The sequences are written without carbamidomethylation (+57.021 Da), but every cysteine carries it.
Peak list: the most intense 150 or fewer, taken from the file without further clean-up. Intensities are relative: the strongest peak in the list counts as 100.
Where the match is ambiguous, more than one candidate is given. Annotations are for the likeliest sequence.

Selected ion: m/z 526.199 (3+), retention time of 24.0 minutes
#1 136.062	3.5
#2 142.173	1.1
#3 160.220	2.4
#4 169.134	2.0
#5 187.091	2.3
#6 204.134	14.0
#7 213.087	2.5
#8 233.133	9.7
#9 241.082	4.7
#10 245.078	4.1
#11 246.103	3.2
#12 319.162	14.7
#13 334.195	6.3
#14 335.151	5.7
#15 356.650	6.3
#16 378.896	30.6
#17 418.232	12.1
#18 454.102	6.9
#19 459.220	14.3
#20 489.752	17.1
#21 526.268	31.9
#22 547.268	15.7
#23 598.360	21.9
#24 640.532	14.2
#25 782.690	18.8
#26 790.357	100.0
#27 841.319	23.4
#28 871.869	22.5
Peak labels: 204.13 -> y2 +GK; 319.16 -> y3 +D; 418.23 -> y4 +V; 547.27 -> y5 +E; 459.22 -> b5
Putative IDs:
1) KGTGDCS(+79.97)DEEVDGK (prob. 0.90)
Chemical formula: C57H94N17O31PS; Monoisotopic mass: 1575.5760 Da; Explained intensity: 17%; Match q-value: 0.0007; Species: Mus musculus; Stretches of unproven order: K1-D5, C6-E9, G13-K14

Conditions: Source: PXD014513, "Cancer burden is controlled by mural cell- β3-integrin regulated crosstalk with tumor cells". Taxonomy: Mus musculus. Sample details: extract: TiO2 phosphopeptide enrichment. The digesting enzyme was trypsin. Data acquired on Q Exactive Plus.